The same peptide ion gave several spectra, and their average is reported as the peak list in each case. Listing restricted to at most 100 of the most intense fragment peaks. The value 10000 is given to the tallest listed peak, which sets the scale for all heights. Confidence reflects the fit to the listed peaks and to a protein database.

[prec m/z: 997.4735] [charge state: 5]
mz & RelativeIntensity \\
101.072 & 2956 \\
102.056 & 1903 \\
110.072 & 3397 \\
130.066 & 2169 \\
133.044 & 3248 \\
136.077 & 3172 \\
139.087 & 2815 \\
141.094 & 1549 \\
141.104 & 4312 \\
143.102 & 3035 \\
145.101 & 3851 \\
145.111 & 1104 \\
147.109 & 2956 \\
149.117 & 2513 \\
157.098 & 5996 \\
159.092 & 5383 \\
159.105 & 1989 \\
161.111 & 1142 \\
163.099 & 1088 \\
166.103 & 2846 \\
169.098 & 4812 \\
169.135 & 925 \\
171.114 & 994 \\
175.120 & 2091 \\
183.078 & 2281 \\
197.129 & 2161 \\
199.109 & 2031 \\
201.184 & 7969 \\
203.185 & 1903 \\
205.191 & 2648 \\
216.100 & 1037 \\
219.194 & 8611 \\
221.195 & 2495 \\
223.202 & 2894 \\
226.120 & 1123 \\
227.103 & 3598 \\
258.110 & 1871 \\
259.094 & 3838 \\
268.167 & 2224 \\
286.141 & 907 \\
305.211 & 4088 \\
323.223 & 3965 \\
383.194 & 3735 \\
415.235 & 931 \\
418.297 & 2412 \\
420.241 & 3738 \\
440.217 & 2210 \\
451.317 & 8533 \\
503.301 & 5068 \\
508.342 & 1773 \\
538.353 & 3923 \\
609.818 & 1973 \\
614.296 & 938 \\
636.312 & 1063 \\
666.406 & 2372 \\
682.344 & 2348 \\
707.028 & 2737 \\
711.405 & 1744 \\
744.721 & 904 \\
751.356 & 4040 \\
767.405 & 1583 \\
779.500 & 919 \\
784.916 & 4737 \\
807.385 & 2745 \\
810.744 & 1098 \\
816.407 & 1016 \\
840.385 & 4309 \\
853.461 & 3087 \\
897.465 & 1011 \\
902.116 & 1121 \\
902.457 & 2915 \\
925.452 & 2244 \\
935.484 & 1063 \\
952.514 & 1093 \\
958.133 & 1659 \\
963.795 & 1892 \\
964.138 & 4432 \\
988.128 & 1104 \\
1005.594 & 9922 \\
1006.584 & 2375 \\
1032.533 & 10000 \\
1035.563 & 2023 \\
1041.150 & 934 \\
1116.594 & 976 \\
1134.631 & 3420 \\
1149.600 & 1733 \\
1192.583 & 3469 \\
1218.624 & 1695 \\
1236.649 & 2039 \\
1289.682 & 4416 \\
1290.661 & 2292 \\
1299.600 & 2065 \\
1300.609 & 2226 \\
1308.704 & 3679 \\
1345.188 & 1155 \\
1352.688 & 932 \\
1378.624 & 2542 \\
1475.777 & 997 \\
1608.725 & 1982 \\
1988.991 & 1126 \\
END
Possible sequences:
* (+304.21)-DSEGNPTMK(+304.21)PHWEISQQEADAC(+57.02)LAATEWC(+57.02)PAIHEYFR | 90%
Monoisotopic mass: 4982.3312 Da
Share of listed intensity explained: 29%
Protein: L-fucose isomerase (fucI, P69922)
Position in protein: 406-442
Order not shown by the fragments: S2-E3, G4-N5, P6-K9, P10-W12, E13-A19, A21-A24, T26-E27, A31-I32, E34-F36
Identified fragments:
ion	m/z
y1	175.120
y4	614.296
y5	751.356
y7	935.484
y8	1032.533
y9	1192.583
y10	1378.624
y12	1608.725
y13²⁺	840.385
b1	420.241
b3	636.312
b5	807.385
b9²⁺	784.916
b12	1988.991
b19³⁺	925.452
b20³⁺	963.795
int. ADA	258.110
imm(Q)	101.072
imm(E)	102.056
imm(H)	110.072
imm(C(cam))	133.044
imm(Y)	136.077
imm(W)	159.092
tag ion	305.211
b20³⁺+i	964.138

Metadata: The sample was prepared from Escherichia coli. MS2 fragmentation method: HCD.